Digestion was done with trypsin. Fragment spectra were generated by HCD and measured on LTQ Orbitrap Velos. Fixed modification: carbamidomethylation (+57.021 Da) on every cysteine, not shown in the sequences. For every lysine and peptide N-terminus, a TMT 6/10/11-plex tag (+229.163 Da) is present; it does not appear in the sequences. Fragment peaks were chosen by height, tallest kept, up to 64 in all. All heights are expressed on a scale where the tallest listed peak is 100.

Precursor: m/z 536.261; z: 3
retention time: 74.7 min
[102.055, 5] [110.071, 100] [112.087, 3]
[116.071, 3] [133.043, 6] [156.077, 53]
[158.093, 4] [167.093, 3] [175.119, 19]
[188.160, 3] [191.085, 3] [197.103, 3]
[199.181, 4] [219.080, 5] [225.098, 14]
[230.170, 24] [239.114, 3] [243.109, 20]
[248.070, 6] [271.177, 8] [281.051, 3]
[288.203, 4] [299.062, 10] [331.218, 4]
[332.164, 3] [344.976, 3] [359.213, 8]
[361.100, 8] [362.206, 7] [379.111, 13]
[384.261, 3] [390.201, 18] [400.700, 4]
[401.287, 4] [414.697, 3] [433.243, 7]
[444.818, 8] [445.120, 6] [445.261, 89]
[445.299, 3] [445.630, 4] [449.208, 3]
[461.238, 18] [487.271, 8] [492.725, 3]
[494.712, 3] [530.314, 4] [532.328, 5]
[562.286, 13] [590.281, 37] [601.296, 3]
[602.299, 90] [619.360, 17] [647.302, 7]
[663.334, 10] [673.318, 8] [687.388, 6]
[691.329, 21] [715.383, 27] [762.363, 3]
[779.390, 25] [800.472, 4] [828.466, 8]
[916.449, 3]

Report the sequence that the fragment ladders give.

The precursor ion (m/z 536.261, charge 3+) has a neutral mass of 1605.761 Da.

y series (read from the C-terminus; start 19.018, water plus a proton):
y1 175.119: +156.101 = R
y2 288.203: +113.084 = L/I
y3 401.287: +113.084 = L/I
y4 532.328: +131.041 = M
y5 619.360: +87.032 = S
y6 779.390: +160.030 = C(+57.02)
y7 916.449: +137.059 = H
Delta mass, final y ion to intact peptide (MH+): 690.32 = a gap, not read here

b ladder, read from the N-terminal end, beginning with a proton (1.007):
b1 390.201: +389.194 = C(+57.02) with the terminal +229.16
b2 461.238: +71.037 = A
b3 590.281: +129.043 = E
b4 691.329: +101.048 = T

CAETHCSMLLR matches; calculated mass 1605.763 Da. Caveat: nothing in these steps tells L from I.

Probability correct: 0.99
Peak identities:
* 102.055 = Imm-E
* 110.071 = Imm-H
* 112.087 = Imm-R-NH3
* 133.043 = Imm-C(cam)
* 158.093 = y1-NH3
* 175.119 = y1
* 230.170 = tag ion
* 271.177 = y2-NH3
* 288.203 = y2
* 332.164 = internal-SML
* 361.100 = internal-CSM-H2O
* 362.206 = a1
* 379.111 = internal-CSM
* 384.261 = y3-NH3
* 390.201 = b1
* 401.287 = y3
* 414.697 = b5++
* 433.243 = a2
* 461.238 = b2
* 494.712 = b6++
* 532.328 = y4
* 562.286 = a3
* 590.281 = b3
* 619.360 = y5
* 663.334 = a4
* 673.318 = b4-H2O
* 691.329 = b4
* 762.363 = y6-NH3
* 779.390 = y6
* 916.449 = y7